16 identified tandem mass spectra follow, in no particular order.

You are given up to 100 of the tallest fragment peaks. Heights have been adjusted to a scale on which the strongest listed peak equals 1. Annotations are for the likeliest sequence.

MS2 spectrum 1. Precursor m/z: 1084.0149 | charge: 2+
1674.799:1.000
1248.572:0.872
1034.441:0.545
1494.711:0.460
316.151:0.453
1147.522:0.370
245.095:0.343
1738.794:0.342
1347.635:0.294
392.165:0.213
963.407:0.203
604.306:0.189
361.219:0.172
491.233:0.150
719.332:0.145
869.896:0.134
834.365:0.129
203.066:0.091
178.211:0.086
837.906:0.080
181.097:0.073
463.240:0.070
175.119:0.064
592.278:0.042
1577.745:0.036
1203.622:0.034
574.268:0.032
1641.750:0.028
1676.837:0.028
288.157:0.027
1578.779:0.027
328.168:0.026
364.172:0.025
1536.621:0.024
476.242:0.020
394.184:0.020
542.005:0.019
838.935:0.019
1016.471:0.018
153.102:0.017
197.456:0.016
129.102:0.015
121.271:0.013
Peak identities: y1 (175.119); y3 (361.219); y4 (476.242); y5 (604.306); y6 (719.332); y7 (834.365); y8 (963.407); y9 (1034.441); y10 (1147.522); y10++ (574.268); y11 (1248.572); y12 (1347.635); y13 (1494.711); y14 (1641.750); y15 (1738.794); y15++ (869.896); b2 (203.066); b3 (316.151); y14-CH4SO (1577.745); y15-CH4SO (1674.799); y15-CH4SO++ (837.906); a3 (288.157); int. PM[Oxidation] (245.095); int. PM[Oxidation]F (392.165); int. PM[Oxidation]FV (491.233); int. PM[Oxidation]FVT (592.278)
Potential peptides:
  SDLIPM[Oxidation]FVTLAEDDQDSVR | confident, 99%
Molecular formula: C92H147N23O35S
Matched intensity: 92%
Bonds covered: 16 of 18
Neutral mass: 2166.015 Da

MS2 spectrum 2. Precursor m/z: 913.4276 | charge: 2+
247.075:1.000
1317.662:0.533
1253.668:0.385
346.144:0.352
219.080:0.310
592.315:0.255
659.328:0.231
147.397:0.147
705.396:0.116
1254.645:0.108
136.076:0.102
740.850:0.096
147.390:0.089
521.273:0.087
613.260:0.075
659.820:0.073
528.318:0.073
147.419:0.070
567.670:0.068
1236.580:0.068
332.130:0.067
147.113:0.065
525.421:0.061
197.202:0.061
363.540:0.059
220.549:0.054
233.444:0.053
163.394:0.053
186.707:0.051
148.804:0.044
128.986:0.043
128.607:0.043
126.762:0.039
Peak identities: y1 (147.113); y4 (521.273); y5 (592.315); y6 (705.396); y12 (1317.662); y12++ (659.328); y13++ (740.850); b2 (247.075); b3 (346.144); y5-CH4SO (528.318); a2 (219.080); int. PTDNNA (613.260); imm Y (136.076)
Potential peptides:
  DMVYPTDNNAIAM[Oxidation]VQK | fairly confident, 90%
Molecular formula: C77H124N20O27S2
Matched intensity: 67%
Bonds covered: 7 of 15
Neutral mass: 1824.841 Da

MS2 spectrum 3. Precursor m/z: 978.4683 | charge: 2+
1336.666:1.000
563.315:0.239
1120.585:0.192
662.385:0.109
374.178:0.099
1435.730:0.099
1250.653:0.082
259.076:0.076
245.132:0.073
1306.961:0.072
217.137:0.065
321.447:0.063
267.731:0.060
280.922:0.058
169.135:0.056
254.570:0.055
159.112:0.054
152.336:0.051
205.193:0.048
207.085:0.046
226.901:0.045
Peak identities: y5 (563.315); y6 (662.385); y10 (1120.585); y12 (1336.666); y13 (1435.730); b2 (245.132); b3 (374.178); a2 (217.137)
Potential peptides:
  LMEM[Oxidation]VSEDTELVSTLSR | fairly confident, 90%
Molecular formula: C80H138N20O32S2
Matched intensity: 71%
Bonds covered: 7 of 16
Neutral mass: 1954.922 Da

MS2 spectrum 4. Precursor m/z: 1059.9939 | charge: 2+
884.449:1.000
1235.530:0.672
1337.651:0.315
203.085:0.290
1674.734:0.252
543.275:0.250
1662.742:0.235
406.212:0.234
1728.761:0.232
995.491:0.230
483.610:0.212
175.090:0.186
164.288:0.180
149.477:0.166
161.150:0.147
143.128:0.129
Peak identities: y3 (406.212); y4 (543.275); y7 (884.449); y11 (1337.651); b2 (203.085); b11 (1235.530); y8-NH3 (995.491); a2 (175.090)
Potential peptides:
  AMIESSYSTHQPLMHMQK | fairly confident, 90%
Molecular formula: C90H143N25O28S3
Matched intensity: 67%
Bonds covered: 5 of 17
Neutral mass: 2117.973 Da

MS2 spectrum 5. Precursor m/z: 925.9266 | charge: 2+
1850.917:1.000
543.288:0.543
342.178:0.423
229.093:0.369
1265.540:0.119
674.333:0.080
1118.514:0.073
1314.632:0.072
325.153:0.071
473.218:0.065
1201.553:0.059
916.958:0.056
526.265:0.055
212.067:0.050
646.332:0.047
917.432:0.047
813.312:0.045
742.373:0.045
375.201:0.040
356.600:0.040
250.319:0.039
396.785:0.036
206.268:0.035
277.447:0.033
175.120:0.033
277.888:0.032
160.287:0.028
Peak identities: y3 (375.201); y5 (543.288); y6 (674.333); y10 (1118.514); y11 (1265.540); b2 (229.093); b3 (342.178); b4 (473.218); y5-NH3 (526.265); y11-CH4SO (1201.553); y12-CH4SO (1314.632); b2-NH3 (212.067); b3-NH3 (325.153)
Potential peptides:
  NNLMLM[Oxidation]DTVEMPANNK | confident, 99%
Molecular formula: C75H127N21O27S3
Matched intensity: 57%
Bonds covered: 8 of 15
Neutral mass: 1849.839 Da

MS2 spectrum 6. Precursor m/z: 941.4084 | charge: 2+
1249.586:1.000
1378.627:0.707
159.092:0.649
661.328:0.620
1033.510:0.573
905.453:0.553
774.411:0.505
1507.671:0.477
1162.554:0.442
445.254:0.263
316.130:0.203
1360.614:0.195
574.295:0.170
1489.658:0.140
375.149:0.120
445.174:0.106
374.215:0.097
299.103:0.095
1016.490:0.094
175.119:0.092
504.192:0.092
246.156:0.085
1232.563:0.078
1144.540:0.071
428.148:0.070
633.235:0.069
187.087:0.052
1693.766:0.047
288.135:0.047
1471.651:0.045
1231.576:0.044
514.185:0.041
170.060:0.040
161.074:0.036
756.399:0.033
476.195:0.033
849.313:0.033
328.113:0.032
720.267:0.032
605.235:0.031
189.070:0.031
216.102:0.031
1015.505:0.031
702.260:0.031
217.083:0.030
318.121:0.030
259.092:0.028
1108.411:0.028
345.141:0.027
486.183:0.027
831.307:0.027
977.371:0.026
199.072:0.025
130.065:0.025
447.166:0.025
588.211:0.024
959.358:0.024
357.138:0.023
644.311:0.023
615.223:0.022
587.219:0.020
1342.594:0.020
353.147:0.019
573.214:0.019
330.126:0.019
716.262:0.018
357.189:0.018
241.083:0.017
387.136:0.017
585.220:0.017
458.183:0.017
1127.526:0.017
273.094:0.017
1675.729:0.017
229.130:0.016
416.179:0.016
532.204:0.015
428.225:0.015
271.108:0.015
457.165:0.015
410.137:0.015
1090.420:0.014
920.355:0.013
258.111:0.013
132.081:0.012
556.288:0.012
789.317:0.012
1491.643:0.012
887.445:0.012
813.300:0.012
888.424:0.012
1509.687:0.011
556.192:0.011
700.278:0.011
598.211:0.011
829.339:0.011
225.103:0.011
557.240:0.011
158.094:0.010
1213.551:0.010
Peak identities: y1 (175.119); y2 (246.156); y3 (374.215); y4 (445.254); y5 (574.295); y6 (661.328); y7 (774.411); y8 (905.453); y9 (1033.510); y10 (1162.554); y11 (1249.586); y12 (1378.627); y13 (1507.671); y14 (1693.766); b2 (189.070); b3 (375.149); b4 (504.192); b5 (633.235); b6 (720.267); b7 (849.313); b8 (977.371); b9 (1108.411); y1-NH3 (158.094); y2-NH3 (229.130); y3-NH3 (357.189); y4-NH3 (428.225); y5-H2O (556.288); y7-H2O (756.399); y8-H2O (887.445); y8-NH3 (888.424); y9-H2O (1015.505); y9-NH3 (1016.490); y10-H2O (1144.540); y11-H2O (1231.576); y11-NH3 (1232.563); y12-H2O (1360.614); y13-H2O (1489.658); y14-H2O (1675.729); b3-H2O (357.138); b4-H2O (486.183); b5-H2O (615.223); b6-H2O (702.260); b8-H2O (959.358); a2 (161.074); a4 (476.195); int. ES-H2O (199.072); int. ES (217.083); int. EE-H2O (241.083); int. EQ (258.111); int. EE (259.092); int. WE-CO (288.135); int. WE (316.130); int. SEQ (345.141); int. SEAQ (416.179); int. WEE (445.174); int. WEES (532.204); imm W (159.092)
Potential peptides:
  GMWEESEQMLSEAQAR | confident, 99%
Molecular formula: C77H120N22O29S2
Matched intensity: 89%
Bonds covered: 14 of 15
Neutral mass: 1880.802 Da

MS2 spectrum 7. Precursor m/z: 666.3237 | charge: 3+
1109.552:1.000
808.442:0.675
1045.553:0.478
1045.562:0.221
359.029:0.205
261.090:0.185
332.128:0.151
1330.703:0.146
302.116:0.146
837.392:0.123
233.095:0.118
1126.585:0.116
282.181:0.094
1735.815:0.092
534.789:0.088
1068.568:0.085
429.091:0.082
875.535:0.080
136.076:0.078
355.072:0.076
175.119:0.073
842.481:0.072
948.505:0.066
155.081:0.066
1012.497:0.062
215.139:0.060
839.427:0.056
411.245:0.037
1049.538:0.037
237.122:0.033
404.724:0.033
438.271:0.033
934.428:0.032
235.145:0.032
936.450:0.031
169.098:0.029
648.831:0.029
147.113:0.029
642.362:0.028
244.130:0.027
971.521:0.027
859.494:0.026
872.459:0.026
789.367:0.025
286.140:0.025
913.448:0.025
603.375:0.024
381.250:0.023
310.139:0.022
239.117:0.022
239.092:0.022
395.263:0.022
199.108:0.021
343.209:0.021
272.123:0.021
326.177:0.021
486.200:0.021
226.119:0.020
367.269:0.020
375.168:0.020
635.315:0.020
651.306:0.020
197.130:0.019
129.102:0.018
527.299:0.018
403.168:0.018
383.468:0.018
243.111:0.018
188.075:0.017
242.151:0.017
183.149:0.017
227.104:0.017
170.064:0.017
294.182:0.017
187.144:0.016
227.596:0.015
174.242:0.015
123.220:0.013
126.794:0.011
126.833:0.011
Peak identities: y1 (175.119); y3 (411.245); y7 (808.442); y7++ (404.724); y9 (1012.497); y10 (1109.552); b2 (261.090); b3 (332.128); b4 (403.168); y9-CH4SO (948.505); y10-CH4SO (1045.553); b5-H2O (486.200); a2 (233.095); a4 (375.168); int. PG (155.081); int. TL-CO (187.144); int. VP (197.130); int. TL (215.139); int. AAT-H2O (226.119); int. AAT (244.130); int. EAA (272.123); int. LDG (286.140); int. PGM[Oxidation] (302.116)
Potential peptides:
  MEAATLDGVPGM[Oxidation]PSNVHVR | fairly confident, 90%
Molecular formula: C83H137N25O28S2
Matched intensity: 57%
Bonds covered: 8 of 18
Neutral mass: 1995.949 Da

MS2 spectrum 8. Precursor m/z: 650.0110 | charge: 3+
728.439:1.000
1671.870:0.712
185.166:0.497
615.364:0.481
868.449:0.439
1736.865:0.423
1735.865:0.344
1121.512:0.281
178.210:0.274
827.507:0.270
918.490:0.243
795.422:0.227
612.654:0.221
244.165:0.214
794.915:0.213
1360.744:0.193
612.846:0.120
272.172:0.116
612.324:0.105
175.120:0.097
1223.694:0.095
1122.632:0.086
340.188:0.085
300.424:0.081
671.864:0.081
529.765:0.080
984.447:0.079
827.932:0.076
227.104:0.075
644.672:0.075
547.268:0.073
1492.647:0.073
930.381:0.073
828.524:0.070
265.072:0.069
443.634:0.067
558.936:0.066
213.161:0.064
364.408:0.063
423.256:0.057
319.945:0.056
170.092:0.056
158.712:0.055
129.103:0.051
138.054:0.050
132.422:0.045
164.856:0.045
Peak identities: y1 (175.120); y5 (615.364); y6 (728.439); y7 (827.507); y10 (1122.632); y11 (1223.694); y12 (1360.744); y14++ (794.915); y15 (1735.865); y15++ (868.449); b2 (213.161); b9 (984.447); b10 (1121.512); y12-H2O++ (671.864); y15-CH4SO (1671.870); a2 (185.166); y14++ 13C (795.422); y15 13C (1736.865)
Potential peptides:
  LVM[Oxidation]NNHTGTHVLNNVLR | confident, 99%
Molecular formula: C82H138N28O25S
Matched intensity: 67%
Bonds covered: 10 of 16
Neutral mass: 1947.011 Da

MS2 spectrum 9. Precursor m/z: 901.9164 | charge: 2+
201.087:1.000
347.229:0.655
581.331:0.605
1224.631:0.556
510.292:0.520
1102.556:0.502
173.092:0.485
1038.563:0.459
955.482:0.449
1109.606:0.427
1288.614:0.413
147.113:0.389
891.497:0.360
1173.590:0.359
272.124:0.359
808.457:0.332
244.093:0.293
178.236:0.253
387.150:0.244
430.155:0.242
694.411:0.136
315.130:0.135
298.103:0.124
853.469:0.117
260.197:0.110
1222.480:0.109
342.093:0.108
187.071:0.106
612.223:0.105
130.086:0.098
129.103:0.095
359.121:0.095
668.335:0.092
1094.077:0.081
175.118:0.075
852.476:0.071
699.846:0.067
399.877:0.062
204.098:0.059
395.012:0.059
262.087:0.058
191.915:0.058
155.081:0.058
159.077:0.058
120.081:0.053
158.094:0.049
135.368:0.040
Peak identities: y1 (147.113); y2 (260.197); y3 (347.229); y4 (510.292); y5 (581.331); y6 (694.411); y7 (808.457); y8 (955.482); y9 (1102.556); y10 (1173.590); y11 (1288.614); b2 (201.087); b3 (272.124); b4 (387.150); y1-H2O (129.103); y1-NH3 (130.086); y8-CH4SO (891.497); y9-CH4SO (1038.563); y11-CH4SO (1224.631); y12-H2O++ (699.846); b6-H2O (612.223); a2 (173.092); int. AD-CO (159.077); int. AD (187.071); int. DQ (244.093); int. M[Oxidation]N (262.087); int. ADQ (315.130); int. DQD (359.121); int. ADQD (430.155); imm F (120.081)
Potential peptides:
  AEADQDAFM[Oxidation]NLAYSIK | confident, 99%
Molecular formula: C78H119N19O28S
Matched intensity: 84%
Bonds covered: 14 of 15
Neutral mass: 1801.818 Da

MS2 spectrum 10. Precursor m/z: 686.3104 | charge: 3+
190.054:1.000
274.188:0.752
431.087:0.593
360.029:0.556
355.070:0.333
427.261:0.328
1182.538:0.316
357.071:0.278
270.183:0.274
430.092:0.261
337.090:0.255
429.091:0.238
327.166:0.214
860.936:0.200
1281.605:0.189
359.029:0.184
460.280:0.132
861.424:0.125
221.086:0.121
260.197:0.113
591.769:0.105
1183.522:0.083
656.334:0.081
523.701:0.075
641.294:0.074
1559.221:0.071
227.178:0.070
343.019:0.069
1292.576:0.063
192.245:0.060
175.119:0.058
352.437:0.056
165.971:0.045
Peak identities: y1 (175.119); y2 (274.188); y10 (1182.538); y10++ (591.769); y11 (1281.605); y11++ (641.294); y15++ (860.936); b1 (190.054); b2 (337.090); int. PTQ (327.166)
Potential peptides:
  [Acetyl]-M[Oxidation]M[Oxidation]PTQLVNQDNHANDVR | fairly confident, 90%
Molecular formula: C82H133N27O31S2
Matched intensity: 43%
Bonds covered: 6 of 16
Neutral mass: 2055.909 Da

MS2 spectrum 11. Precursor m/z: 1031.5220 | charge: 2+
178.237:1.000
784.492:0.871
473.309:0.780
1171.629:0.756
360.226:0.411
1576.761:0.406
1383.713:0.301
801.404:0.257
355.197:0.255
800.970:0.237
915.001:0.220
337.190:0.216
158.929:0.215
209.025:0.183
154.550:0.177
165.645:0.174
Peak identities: y3 (360.226); y4 (473.309); y7 (784.492); y11 (1171.629); y14 (1576.761); y13-CH4SO (1383.713); b4-H2O (355.197)
Potential peptides:
  VATTLEM[Oxidation]EGSENPTLLNVK | fairly confident, 90%
Molecular formula: C87H148N22O33S
Matched intensity: 59%
Bonds covered: 5 of 18
Neutral mass: 2061.029 Da

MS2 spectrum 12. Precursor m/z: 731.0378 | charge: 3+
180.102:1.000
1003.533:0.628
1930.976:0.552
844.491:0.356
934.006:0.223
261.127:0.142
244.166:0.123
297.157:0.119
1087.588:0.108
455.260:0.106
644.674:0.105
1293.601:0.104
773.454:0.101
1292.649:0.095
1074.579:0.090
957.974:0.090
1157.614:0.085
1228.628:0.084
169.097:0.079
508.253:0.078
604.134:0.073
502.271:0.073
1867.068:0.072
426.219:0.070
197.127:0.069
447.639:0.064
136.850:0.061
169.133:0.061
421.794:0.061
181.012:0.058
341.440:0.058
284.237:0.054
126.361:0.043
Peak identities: y2 (244.166); y4 (455.260); y9 (1003.533); y9++ (502.271); y10 (1074.579); y12 (1292.649); y18 (1930.976); b2 (261.127); y11-CH4SO (1157.614); b2-CH4SO (197.127); int. PAQ (297.157)
Potential peptides:
  IM[Oxidation]PAQQTIAM[Oxidation]APVTHNPNPK | fairly confident, 90%
Molecular formula: C94H155N27O29S2
Matched intensity: 41%
Bonds covered: 6 of 19
Neutral mass: 2190.092 Da

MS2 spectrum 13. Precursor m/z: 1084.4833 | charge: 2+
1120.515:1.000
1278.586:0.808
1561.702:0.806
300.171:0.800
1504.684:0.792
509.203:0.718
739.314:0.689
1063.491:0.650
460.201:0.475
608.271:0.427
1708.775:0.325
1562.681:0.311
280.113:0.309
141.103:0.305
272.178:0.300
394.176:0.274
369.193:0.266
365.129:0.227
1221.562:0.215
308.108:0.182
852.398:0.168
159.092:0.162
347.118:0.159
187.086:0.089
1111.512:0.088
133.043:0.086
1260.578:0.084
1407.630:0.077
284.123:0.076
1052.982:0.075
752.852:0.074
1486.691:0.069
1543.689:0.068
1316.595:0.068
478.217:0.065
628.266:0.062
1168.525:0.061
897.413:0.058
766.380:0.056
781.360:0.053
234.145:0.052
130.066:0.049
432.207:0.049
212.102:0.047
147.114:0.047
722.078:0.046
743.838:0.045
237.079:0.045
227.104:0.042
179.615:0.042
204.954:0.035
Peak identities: y1 (147.114); y2 (234.145); y3 (394.176); y4 (509.203); y5 (608.271); y6 (739.314); y7 (852.398); y9 (1063.491); y10 (1120.515); y11 (1221.562); y12 (1278.586); y13 (1407.630); y14 (1504.684); y14++ (752.852); y15 (1561.702); y15++ (781.360); y16 (1708.775); b2 (300.171); b3 (460.201); y12-H2O (1260.578); y14-H2O++ (743.838); b14-NH3 (1543.689); a2 (272.178); a3 (432.207); int. PN (212.102); int. PE (227.104); int. C[Carbamidomethyl]F-CO (280.113); int. GPE (284.123); int. C[Carbamidomethyl]F (308.108); int. WC[Carbamidomethyl] (347.118); int. C[Carbamidomethyl]FG (365.129); imm C(cam) (133.043); imm W (159.092)
Potential peptides:
  IWC[Carbamidomethyl]FGPEGTGPNIMVDC[Carbamidomethyl]SK | confident, 99%
Molecular formula: C94H142N24O29S3
Matched intensity: 85%
Bonds covered: 16 of 18
Neutral mass: 2166.952 Da

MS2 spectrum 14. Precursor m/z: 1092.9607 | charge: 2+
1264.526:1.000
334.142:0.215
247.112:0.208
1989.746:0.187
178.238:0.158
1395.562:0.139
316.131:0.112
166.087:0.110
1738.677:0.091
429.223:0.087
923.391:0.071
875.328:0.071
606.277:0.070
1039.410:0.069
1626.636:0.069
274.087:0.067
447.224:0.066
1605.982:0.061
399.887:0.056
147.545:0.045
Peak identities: y5 (606.277); y8 (923.391); y11 (1264.526); y12 (1395.562); y15 (1738.677); b2 (247.112); b3 (334.142); b4 (447.224); b3-H2O (316.131); b4-H2O (429.223)
Potential peptides:
  VM[Oxidation]SLLDDMPEDTSETDENK | fairly confident, 90%
Molecular formula: C87H141N21O40S2
Matched intensity: 70%
Bonds covered: 7 of 18
Neutral mass: 2183.907 Da

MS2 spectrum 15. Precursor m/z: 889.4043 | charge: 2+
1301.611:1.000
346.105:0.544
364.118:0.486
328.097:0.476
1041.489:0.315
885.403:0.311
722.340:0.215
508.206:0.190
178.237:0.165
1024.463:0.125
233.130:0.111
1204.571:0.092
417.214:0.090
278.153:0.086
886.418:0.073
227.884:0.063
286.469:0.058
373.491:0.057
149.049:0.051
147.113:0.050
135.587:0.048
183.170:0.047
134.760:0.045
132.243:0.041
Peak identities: y1 (147.113); y2 (278.153); y4 (508.206); y6 (722.340); y7 (885.403); y9 (1041.489); y10 (1204.571); y11 (1301.611); b3 (364.118); y9-NH3 (1024.463); b3-H2O (346.105); int. PYGV (417.214)
Potential peptides:
  ESM[Oxidation]LPYGVYTIDDMK | confident, 99%
Molecular formula: C78H120N16O27S2
Matched intensity: 74%
Bonds covered: 9 of 14
Neutral mass: 1776.794 Da

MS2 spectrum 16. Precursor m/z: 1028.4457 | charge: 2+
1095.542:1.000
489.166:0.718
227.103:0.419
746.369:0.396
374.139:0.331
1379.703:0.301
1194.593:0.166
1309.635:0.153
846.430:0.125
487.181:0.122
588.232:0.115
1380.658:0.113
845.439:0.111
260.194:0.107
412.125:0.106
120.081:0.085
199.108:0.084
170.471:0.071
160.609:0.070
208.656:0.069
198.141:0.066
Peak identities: y2 (260.194); y6 (746.369); y7 (845.439); y9 (1095.542); y10 (1194.593); y11 (1309.635); b3 (374.139); int. PE-CO (199.108); int. PE (227.103); int. NENE (487.181); int. PEM[Oxidation]D (489.166); int. PEM[Oxidation]DV (588.232); imm F (120.081)
Potential peptides:
  [Gln->pyro-Glu]-QDFPEM[Oxidation]DVSYVNENEIK | fairly confident, 90%
Molecular formula: C89H130N20O34S
Matched intensity: 81%
Bonds covered: 7 of 16
Neutral mass: 2054.877 Da

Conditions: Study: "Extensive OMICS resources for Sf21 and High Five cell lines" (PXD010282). Species in the dataset: Spodoptera frugiperda and Trichoplusia ni. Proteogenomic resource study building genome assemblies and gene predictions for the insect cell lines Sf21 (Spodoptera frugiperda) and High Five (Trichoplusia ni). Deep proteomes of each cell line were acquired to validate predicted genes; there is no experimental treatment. Proteins were digested with trypsin. Where isotope peaks gave a fragment's charge, it was converted to its singly charged m/z.